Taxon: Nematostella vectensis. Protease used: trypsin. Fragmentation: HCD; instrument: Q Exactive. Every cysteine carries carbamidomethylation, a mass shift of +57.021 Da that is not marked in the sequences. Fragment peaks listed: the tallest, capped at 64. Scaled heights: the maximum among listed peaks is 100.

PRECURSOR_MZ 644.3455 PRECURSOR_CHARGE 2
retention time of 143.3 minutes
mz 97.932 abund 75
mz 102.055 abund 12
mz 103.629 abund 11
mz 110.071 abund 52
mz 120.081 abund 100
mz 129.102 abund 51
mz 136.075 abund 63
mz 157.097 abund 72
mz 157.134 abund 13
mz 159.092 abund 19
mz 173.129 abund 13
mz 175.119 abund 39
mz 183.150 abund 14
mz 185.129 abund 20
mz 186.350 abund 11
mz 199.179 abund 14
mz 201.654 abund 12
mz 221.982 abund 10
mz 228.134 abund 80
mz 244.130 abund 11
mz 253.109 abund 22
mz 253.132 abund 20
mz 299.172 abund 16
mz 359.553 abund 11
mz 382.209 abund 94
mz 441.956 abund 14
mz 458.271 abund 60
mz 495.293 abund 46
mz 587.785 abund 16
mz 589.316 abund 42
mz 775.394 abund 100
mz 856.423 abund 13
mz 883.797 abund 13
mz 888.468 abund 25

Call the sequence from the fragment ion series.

The uncharged mass of the precursor at m/z 644.3455 (2+) is 1286.676 Da.

In the y series, reading runs from the C-terminus and begins at water plus a proton (19.018):
y1 175.119: +156.101 = R
y ion 458.271: +283.152 = a gap consistent with P + W
y ion 589.316: +131.045 = M
y ion 775.394: +186.078 = W
y ion 888.468: +113.074 = L/I
Whole peptide (MH+) minus the last y ion: 399.22 = an unread stretch

b-ion series, N-terminus onward, starting at 1.007 (a proton):
b ion 157.097: +156.090 = a gap consistent with R, or G + V
b ion 228.134: +71.037 = A
b ion 299.172: +71.038 = A

Across the two ladders, b 299.172 to the complement of y 888.468: 101.05 = T

What the steps support is [156.090 Da]AATLWM[283.152 Da]R; they leave the rest open. Each L may be isoleucine.

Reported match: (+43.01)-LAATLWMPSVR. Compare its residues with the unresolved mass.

- (+43.01)-L: calculated 156.090, observed 156.090
- PSV: calculated 283.153, observed 283.152
Peptide mass: 1286.681 Da (calculated).

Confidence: fairly high, 90%
Ion assignments: 175.12 y1, 458.27 y4, 589.32 y5, 775.39 y6, 888.47 y7, 157.10 b1, 228.13 b2, 299.17 b3, 382.21 b4-H2O, 495.29 b5-H2O, 129.10 a1, 244.13 int AAT, 159.09 W immonium